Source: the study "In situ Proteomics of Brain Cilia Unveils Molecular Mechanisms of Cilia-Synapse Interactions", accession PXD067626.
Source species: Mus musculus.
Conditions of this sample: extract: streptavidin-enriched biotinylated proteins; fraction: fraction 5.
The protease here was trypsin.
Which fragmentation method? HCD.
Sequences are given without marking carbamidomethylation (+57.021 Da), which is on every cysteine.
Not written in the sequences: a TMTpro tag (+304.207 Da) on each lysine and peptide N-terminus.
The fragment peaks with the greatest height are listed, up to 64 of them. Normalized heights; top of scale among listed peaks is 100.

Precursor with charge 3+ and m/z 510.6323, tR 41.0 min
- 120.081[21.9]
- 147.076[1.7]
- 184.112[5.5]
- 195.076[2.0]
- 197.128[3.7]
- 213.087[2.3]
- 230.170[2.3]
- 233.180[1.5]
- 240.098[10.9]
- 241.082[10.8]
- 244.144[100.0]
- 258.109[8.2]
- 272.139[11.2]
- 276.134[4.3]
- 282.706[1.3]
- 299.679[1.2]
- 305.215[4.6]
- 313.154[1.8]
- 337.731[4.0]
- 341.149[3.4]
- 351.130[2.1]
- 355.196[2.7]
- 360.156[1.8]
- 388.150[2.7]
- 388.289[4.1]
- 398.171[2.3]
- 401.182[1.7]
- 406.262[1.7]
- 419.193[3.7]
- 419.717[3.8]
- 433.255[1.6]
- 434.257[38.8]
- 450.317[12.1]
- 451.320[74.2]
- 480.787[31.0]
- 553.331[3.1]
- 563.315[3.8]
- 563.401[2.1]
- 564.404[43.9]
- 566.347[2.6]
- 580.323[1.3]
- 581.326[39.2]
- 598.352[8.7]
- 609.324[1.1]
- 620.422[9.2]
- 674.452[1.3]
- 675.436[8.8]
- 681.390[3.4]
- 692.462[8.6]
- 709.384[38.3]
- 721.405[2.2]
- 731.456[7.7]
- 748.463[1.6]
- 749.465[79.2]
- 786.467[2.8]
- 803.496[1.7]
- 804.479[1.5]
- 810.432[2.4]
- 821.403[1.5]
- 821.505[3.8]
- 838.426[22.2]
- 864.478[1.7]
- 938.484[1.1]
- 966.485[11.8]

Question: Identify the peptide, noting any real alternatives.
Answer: EFQEQLK, probability 99%

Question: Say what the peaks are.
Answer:
- 451.32: y(1)
- 564.40: y(2)
- 581.33: b(2)
- 434.26: b(1)
- 709.38: b(3)
- 838.43: b(4)
- 120.08: immonium F
- 966.49: b(5)
- 240.10: QE-H2O internal
- 675.44: y(3)-NH3
- 692.46: y(3)
- 258.11: QE internal
- 305.22: whole tag
- 276.13: FQ internal
- 563.32: b(2)-H2O
- 821.51: y(4)
- 681.39: a(3)
- 553.33: a(2)
- 810.43: a(4)
- 803.50: y(4)-H2O
- 406.26: a(1)
- 804.48: y(4)-NH3
- 821.40: b(4)-NH3
- 282.71: y(2)++
- 674.45: y(3)-H2O
- 938.48: a(5)